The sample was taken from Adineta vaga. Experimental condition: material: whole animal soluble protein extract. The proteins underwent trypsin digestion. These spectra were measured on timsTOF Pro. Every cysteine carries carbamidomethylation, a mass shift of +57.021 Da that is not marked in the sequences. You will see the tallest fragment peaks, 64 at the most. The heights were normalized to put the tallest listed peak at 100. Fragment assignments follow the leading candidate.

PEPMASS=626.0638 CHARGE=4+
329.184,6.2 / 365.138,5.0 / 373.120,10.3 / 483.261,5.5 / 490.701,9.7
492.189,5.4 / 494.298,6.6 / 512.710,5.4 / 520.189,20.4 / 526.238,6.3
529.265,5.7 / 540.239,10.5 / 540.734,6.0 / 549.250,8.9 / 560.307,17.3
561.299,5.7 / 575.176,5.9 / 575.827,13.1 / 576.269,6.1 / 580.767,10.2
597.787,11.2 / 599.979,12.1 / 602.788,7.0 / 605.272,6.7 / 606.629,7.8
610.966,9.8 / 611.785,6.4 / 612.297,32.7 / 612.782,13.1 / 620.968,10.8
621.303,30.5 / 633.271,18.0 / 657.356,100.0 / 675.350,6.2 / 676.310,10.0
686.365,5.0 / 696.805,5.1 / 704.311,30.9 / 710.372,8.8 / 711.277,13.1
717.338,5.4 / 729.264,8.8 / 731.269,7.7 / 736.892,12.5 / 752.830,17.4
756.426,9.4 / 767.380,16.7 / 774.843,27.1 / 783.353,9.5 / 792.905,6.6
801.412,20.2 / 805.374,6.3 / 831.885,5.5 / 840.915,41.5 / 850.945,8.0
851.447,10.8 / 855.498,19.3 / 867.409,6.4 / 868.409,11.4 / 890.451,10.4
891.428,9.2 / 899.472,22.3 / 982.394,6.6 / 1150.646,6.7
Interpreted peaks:
ion	m/z
y11^2+	686.365
y12^2+	736.892
y13^2+	801.412
y14^2+	850.945
y15^2+	899.472
y15^3+	599.979
y18^3+	710.372
b3	373.120
b4	520.189
b5	633.271
b6	704.311
y13-17^2+	792.905
b7-18	783.353
a4	492.189
a5	605.272
a6	676.310
y14^2+ M+1	851.447
Assignment: PCDFIAPVETQNPIRDNLHHK, strong
Monoisotopic mass: 2500.2281 Da; Error: -0.8 ppm; Measured neutral mass: 2500.226 Da; Cleavage: one end was not made by the enzyme